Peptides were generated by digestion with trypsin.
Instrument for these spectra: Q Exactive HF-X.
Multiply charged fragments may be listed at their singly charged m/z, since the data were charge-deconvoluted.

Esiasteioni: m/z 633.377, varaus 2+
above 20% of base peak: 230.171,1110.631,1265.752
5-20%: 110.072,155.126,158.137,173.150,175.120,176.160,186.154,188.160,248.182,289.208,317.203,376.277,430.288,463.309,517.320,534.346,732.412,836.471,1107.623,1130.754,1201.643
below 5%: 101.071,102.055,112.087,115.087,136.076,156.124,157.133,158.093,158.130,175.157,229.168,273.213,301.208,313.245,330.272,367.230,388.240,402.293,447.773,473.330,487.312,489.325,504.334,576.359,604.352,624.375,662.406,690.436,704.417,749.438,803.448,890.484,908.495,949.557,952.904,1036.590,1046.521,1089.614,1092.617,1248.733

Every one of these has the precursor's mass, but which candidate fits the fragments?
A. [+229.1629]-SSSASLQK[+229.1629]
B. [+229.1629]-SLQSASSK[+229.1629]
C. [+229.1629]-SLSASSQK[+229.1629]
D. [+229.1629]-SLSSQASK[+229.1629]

Option D: [+229.1629]-SLSSQASK[+229.1629]. For the b and y ions, the match counts are 6 for A, 8 for B, 9 for C and 14 for D.

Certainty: 99%
Identified fragments: imm(Q) at 101.071, intact tag at 230.171, a1 at 289.208, b1 at 317.203, y1 at 376.277, a2 at 402.293, b2 at 430.288, y2 at 463.309, a3 at 489.325, b3 at 517.320, y3 at 534.346, a4 at 576.359, b4 at 604.352, parent-H2O++ at 624.375, y4 at 662.406, a5 at 704.417, b5 at 732.412, y5 at 749.438, b6 at 803.448, y6 at 836.471, b7 at 890.484, y7 at 949.557, parent at 1265.752